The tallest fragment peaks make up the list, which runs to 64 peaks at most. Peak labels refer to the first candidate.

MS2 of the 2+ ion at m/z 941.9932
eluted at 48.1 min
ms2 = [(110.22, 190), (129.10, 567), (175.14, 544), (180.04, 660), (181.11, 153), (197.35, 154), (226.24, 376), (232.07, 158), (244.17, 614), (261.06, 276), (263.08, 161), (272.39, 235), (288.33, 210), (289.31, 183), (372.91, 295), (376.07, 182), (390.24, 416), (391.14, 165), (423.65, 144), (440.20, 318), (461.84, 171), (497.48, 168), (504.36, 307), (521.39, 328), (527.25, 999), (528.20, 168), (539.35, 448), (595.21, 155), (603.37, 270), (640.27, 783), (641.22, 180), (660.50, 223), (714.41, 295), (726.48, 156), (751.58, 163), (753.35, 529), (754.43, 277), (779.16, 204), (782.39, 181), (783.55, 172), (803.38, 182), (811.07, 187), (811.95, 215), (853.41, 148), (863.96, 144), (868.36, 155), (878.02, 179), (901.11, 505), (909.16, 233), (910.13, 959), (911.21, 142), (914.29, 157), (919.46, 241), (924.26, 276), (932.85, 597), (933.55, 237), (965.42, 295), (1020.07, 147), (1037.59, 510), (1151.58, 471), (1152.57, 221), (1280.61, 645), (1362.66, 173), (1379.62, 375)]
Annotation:
527.25 y4+
640.27 y5+
1280.61 y11+
932.85 precursor-H2O++
175.14 y1+
753.35 y6+
1037.59 y9+
1151.58 y10+
390.24 y3+
1379.62 y12+
504.36 b4+
714.41 b6-H2O+
261.06 b2+
603.37 b5+
1152.57 y10+ 13C
811.95 y14++
376.07 b3+
641.22 y5+ 13C
1362.66 y12-NH3+
528.20 y4+ 13C
Peptide matches:
* LM(ox)DKVENGNIILHTNR, secure, 99%
Precursor mass error: -0.7 ppm
Cleavages seen: 11 of 15
Stretches of unproven order: L1-M2, G8-I10, T14-N15

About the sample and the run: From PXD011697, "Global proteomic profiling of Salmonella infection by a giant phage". Sample organism: Salmonella phage SPN3US. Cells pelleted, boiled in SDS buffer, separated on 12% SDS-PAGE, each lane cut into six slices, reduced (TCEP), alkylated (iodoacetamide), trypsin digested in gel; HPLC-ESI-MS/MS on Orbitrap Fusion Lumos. Proteins were cut into peptides with trypsin. Instrument: Orbitrap Fusion Lumos. The fragment scans are low resolution (about ±0.5 m/z).